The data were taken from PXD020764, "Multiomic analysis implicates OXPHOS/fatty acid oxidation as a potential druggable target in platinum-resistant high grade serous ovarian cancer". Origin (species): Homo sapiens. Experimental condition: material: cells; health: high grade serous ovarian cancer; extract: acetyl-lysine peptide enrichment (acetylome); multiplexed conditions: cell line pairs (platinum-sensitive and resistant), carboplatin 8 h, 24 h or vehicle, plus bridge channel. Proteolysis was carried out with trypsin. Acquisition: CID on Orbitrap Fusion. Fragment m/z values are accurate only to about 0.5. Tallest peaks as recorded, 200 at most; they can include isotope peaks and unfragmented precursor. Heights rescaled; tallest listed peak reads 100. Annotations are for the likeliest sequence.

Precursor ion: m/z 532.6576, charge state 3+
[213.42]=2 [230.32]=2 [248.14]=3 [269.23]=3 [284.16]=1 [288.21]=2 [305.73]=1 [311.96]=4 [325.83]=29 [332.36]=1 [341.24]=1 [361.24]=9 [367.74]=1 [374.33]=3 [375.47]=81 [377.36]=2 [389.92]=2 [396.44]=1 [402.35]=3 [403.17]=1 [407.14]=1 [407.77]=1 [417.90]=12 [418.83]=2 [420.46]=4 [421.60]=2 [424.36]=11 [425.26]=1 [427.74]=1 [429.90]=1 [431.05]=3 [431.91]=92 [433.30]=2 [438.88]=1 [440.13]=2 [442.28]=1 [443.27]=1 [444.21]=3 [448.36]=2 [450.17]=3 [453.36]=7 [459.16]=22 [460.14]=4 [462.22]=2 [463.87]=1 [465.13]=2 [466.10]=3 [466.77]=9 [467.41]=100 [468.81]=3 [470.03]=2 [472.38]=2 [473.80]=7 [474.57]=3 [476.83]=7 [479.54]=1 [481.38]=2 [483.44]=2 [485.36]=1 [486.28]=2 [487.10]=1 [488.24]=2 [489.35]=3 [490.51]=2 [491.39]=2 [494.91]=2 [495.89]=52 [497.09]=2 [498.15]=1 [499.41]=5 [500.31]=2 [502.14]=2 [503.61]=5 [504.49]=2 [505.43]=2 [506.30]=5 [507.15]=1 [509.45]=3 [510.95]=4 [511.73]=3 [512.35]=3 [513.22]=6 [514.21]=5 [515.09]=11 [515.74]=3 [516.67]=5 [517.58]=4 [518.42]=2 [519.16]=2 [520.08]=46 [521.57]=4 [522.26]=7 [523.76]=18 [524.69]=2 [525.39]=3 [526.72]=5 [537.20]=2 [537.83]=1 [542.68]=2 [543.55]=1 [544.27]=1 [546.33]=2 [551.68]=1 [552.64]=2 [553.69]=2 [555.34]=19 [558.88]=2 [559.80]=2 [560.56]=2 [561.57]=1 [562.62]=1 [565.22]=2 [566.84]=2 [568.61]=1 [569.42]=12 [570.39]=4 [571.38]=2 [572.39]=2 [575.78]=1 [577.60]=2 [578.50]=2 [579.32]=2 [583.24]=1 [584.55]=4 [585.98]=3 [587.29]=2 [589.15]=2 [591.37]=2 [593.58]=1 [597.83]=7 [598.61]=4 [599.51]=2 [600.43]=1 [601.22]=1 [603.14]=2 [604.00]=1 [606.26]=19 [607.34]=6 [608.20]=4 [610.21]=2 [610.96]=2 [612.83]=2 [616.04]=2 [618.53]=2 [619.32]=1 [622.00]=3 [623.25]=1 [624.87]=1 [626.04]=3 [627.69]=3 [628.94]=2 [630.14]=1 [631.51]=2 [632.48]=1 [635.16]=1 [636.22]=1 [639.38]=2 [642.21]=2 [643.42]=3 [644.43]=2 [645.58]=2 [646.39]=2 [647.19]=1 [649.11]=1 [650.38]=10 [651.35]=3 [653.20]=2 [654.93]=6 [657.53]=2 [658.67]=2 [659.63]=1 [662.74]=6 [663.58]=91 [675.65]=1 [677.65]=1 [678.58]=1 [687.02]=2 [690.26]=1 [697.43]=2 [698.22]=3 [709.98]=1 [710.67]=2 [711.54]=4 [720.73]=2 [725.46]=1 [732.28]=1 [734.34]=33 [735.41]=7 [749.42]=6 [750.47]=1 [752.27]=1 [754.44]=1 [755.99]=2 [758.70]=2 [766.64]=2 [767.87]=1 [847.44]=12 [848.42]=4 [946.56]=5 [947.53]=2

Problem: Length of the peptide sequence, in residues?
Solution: 13 amino acid residues.

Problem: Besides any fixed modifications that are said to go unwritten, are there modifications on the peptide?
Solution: Yes. To be listed: a TMT 6/10/11-plex tag on the N-terminus.

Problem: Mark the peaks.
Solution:
m/z 325.83: b4(2+)
m/z 375.47: b5(2+)
m/z 424.36: y8(2+) or b2
m/z 431.91: b6(2+)
m/z 459.16: y4
m/z 460.14: y4 iso1
m/z 467.41: b7(2+)
m/z 495.89: b8(2+)
m/z 569.42: b9(2+)
m/z 606.26: y5
m/z 607.34: y5 iso1
m/z 650.38: b4
m/z 651.35: b4 iso1
m/z 734.34: y7
m/z 735.41: y7 iso1
m/z 749.42: b5
m/z 750.47: b5 iso1
m/z 847.44: y8
m/z 848.42: y8 iso1
m/z 946.56: y9
m/z 947.53: y9 iso1

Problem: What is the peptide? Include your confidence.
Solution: {"(+229.16)-GHILVLAGFGNLR": "99%"}

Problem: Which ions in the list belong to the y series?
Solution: y4, y5, y7, y8 and y9.

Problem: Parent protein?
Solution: Eukaryotic translation initiation factor 2A (EIF2A, Q9BY44), residues 326 to 338.